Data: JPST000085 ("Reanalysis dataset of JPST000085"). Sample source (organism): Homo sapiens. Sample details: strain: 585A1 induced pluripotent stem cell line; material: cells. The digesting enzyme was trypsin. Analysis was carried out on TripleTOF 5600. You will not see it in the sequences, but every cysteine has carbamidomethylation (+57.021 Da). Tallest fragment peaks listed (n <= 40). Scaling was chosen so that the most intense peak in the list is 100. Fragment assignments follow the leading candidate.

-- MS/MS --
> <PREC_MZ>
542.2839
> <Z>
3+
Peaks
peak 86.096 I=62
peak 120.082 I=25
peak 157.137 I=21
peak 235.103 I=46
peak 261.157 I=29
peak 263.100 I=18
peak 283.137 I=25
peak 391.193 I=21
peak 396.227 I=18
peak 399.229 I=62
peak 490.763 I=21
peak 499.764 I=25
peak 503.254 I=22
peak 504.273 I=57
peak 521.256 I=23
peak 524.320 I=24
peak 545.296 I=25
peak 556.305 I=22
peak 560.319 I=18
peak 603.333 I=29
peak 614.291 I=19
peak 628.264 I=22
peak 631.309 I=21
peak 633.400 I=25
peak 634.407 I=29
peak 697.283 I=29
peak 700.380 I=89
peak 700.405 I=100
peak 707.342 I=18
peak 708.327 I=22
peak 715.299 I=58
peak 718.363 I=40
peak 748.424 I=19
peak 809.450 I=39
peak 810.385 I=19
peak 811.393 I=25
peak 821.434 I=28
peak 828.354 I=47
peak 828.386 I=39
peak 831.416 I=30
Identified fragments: 391.193: y3; 504.273: y4; 603.333: y5; 700.405: y6; 399.229: y7++; 263.100: b2; 628.264: b5; 715.299: b6; 828.386: b7; 490.763: y9-NH3++; 697.283: b6-H2O; 810.385: b7-H2O; 235.103: a2; 86.096: imm L/I; 120.082: imm F
Leading candidate: DFIHDSLPPVLTDR, very strong, 99%
Mods: none | Formula: C73H113N19O23 | Mass error: +2.6 ppm | Intensity explained: 46% | Residues the ladder does not order: D1-F2, I3-D5, T12-R14